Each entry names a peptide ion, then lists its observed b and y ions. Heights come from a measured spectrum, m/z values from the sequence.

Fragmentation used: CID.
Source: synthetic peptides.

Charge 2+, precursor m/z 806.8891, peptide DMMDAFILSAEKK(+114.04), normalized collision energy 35
247.075 20 b2
261.156 100 y1
378.115 30 b3
389.251 220 y2
493.142 60 b4
518.293 180 y3
560.822 30 y9++
564.179 120 b5
589.330 330 y4
618.335 60 y10++
676.362 919 y5
683.855 170 y11++
711.248 300 b6
749.376 390 y12++
789.446 999 y6
824.332 230 b7
902.531 500 y7
937.416 240 b8
1024.448 90 b9
1049.599 330 y8
1095.485 20 b10
1120.636 130 y9
1224.527 100 b11
1235.663 110 y10
1352.622 20 b12
1366.703 30 y11

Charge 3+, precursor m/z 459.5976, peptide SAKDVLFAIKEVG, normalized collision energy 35
159.076 10 b2
175.108 20 y2
216.626 10 y4++
273.168 60 y5++
287.171 40 b3
304.150 20 y3
307.679 90 b6++
308.687 220 y6++
381.213 340 b7++
382.221 829 y7++
402.198 120 b4
416.732 410 b8++
432.245 340 y4
438.763 200 y8++
473.274 110 b9++
488.297 40 y9++
501.267 90 b5
537.321 50 b10++
545.329 450 y5
601.843 340 b11++
609.858 30 y11++
614.351 480 b6
616.366 420 y6
645.377 20 y12++
651.377 999 b12++
761.419 140 b7
763.435 130 y7
832.456 80 b8
945.540 10 b9

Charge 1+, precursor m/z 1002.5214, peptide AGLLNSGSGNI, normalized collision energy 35
355.234 20 b4
469.277 40 b5
534.252 160 y6
556.309 70 b6
613.330 140 b7
648.295 290 y7
700.362 200 b8
757.384 100 b9
761.379 150 y8
871.427 999 b10
931.484 150 y10

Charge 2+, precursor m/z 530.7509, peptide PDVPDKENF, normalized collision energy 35
166.086 20 y1
213.087 480 b2
280.129 20 y2
312.155 460 b3
375.177 20 y6++
391.190 20 b7++
409.208 20 b4
424.711 40 y7++
448.211 80 b8++
524.235 30 b5
537.267 20 y4
652.330 40 b6
749.346 999 y6
781.373 20 b7
848.415 180 y7
895.416 40 b8
963.442 40 y8

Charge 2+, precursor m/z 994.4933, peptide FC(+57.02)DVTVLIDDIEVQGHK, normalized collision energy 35
308.106 20 b2
341.193 50 y3
423.133 150 b3
463.241 10 y8++
469.252 50 y4
520.754 10 y9++
522.202 80 b4
568.320 110 y5
577.296 30 y10++
623.249 90 b5
683.372 20 y12++
697.363 150 y6
722.318 110 b6
733.896 10 y13++
783.430 90 y14++
810.447 170 y7
835.402 130 b7
840.944 100 y15++
920.959 70 y16++
921.441 120 b16++
925.474 290 y8
948.486 170 b8
1040.501 709 y9
1063.513 40 b9
1153.585 679 y10
1178.540 60 b10
1266.669 999 y11
1291.624 50 b11
1365.737 250 y12
1420.667 40 b12
1466.785 300 y13
1519.735 10 b13
1565.853 40 y14
1647.793 30 b14
1680.880 30 y15
1841.874 20 b16

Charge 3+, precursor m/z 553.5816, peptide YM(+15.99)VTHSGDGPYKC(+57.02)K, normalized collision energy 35
307.143 40 y2
311.106 160 b2
348.181 50 y5++
368.160 20 b6++
376.692 749 y6++
410.174 50 b3
434.205 10 y7++
435.238 30 y3
454.184 70 b8++
462.716 10 y8++
506.232 90 y9++
511.222 30 b4
531.221 30 b10++
574.761 90 y10++
598.302 70 y4
625.285 300 y11++
648.281 40 b5
674.819 999 y12++
695.354 40 y5
735.313 20 b6
748.337 180 y13++
752.376 120 y6
756.816 60 b13++
792.334 10 b7
867.403 30 y7
907.361 260 b8
924.424 10 y8
964.383 10 b9
1011.456 20 y9
1224.499 10 b11

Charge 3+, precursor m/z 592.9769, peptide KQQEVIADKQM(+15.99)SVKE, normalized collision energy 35
257.161 37 b2
276.155 222 y2
369.179 74 y6++
375.224 55 y3
399.229 19 b7++
433.226 314 y7++
462.256 111 y4
490.740 74 y8++
514.262 92 b4
526.258 166 y9++
582.800 92 y10++
584.820 37 b10++
609.291 92 y5
613.330 278 b5
632.334 130 y11++
658.337 92 b11++
696.856 92 y12++
701.853 74 b12++
726.414 370 b6
737.350 240 y6
751.388 870 b13++
760.885 370 y13++
797.452 166 b7
815.435 740 b14++
824.914 999 y14++
865.445 74 y7
912.479 314 b8
980.472 74 y8
1040.573 74 b9
1051.509 92 y9
1164.593 37 y10